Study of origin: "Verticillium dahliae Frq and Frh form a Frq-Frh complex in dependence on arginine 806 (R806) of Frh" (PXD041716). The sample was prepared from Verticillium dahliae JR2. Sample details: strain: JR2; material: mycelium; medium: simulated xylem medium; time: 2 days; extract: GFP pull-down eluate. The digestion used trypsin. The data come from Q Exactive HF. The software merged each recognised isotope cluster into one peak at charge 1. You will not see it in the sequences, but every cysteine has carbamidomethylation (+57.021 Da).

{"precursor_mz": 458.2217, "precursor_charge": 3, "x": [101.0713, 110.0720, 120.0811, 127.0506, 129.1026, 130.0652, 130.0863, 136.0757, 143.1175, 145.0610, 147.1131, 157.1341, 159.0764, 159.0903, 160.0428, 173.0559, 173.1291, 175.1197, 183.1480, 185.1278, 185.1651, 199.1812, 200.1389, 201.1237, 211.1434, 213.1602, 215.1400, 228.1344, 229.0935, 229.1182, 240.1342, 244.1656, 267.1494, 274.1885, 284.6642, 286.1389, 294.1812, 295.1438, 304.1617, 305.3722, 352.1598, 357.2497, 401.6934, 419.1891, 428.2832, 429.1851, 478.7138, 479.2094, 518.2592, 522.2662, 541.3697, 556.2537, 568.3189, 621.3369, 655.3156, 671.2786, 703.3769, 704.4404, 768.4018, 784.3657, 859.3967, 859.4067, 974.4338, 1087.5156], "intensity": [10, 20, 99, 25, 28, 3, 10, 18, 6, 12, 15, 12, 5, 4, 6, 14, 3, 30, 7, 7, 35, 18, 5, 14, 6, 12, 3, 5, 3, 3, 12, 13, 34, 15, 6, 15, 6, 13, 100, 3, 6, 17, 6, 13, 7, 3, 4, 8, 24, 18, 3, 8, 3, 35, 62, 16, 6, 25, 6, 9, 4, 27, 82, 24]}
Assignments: 175.1197 = y1 | 304.1617 = y2 | 419.1891 = y3 | 518.2592 = y4 | 655.3156 = y5 | 401.6934 = y6^2 | 859.4067 = y7 | 974.4338 = y8 | 1087.5156 = y9 | 173.0559 = b2 | 286.1389 = b3 | 478.7138 = y8-H2O^2 | 479.2094 = y8-NH3^2 | 145.0610 = a2 | 201.1237 = DI-CO internal | 229.1182 = DI internal | 352.1598 = HVD internal | 110.0720 = Imm-H | 120.0811 = Imm-F
Rank 1: GDILN(+0.98)GFHVDER
Confidence: 99%
Other possibilities: nothing close
Intensity explained: 53%
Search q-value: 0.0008
Observed mass: 1371.643 Da
Residues whose order the peaks leave open: G1-D2